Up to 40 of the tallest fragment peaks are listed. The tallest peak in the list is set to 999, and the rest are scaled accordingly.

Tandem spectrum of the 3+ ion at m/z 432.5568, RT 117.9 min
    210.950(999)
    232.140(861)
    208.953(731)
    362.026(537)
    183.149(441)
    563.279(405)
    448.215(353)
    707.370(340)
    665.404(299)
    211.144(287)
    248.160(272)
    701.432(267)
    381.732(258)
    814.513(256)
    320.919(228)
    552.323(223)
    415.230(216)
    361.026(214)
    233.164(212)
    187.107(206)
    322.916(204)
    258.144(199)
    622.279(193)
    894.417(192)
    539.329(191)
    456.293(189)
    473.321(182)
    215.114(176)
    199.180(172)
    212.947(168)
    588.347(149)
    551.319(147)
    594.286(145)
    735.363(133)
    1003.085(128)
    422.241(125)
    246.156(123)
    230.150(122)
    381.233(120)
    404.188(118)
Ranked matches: {"GLGDSVALITDGR and a sodium ion in place of a proton (+21.982 Da), position not fixed by the fragments": 0.40}
Precursor neutral mass: 1294.649 Da
Ion assignments: y2-NH3 (215.114), y2 (232.140), y4 (448.215), y11 2+ (563.279), a7 (594.286), b7 (622.279), a8 (707.370), b8 (735.363)

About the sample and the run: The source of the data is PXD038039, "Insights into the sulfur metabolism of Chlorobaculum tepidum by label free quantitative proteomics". The sample was obtained from Chlorobaculum tepidum TLS. Conditions of this sample: material: whole cell lysate; time: 40 hours post incubation. The enzyme used for digestion was trypsin. Ions fragmented via HCD.